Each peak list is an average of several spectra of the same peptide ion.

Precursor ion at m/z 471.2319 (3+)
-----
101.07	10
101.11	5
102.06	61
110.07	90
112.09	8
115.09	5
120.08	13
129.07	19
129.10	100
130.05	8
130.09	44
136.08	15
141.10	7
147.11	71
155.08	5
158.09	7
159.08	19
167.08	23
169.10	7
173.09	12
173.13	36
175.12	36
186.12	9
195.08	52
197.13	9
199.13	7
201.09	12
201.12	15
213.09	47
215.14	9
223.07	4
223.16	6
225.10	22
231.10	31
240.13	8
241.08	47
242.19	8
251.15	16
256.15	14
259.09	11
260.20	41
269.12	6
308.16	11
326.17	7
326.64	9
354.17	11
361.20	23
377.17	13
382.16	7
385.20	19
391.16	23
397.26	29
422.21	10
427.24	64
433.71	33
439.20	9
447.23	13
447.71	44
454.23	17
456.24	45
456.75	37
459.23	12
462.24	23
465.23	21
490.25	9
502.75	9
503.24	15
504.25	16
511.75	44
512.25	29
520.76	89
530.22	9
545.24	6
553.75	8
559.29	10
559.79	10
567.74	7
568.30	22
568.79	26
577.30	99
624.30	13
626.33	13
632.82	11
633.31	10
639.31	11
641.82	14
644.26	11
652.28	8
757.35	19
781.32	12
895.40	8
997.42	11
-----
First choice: EELEREN[Deamidated]NHLK (prob. 0.60); EELERENN[Deamidated]HLK (prob. 0.35)
Protein match: Cell division protein ZapB (zapB, P0AF36)
Taxon: Escherichia coli
Ion assignments, taking the likeliest candidate: 147.11: y1+; 260.20: y2+; 397.26: y3+; 199.13: y3++; 256.15: y4++; 626.33: y5+; 456.24: y7++; 520.76: y8++; 577.30: y9++; 385.20: y9+++; 641.82: y10++; 259.09: b2+; 129.10: y1-H2O+; 130.09: y1-NH3+; 242.19: y2-H2O+; 447.23: y7-H2O++; 511.75: y8-H2O++; 512.25: y8-NH3++; 568.30: y9-H2O++; 568.79: y9-NH3++; 632.82: y10-H2O++; 241.08: b2-H2O+; 354.17: b3-H2O+; 639.31: b5-H2O+; 997.42: b8-H2O+; 567.74: b9-H2O++; 102.06: a1+; 231.10: a2+; 465.23: precursor-H2O+++; 223.16: internal HL-CO; 251.15: internal HL; 530.22: internal EREN[Deamidated]; 101.11: immonium K; 110.07: immonium H; 112.09: immonium R-NH3; 456.75: y7++ 13C; 633.31: y10-H2O++ 13C

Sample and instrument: The sample originates from Escherichia coli. Fragmentation was done with HCD.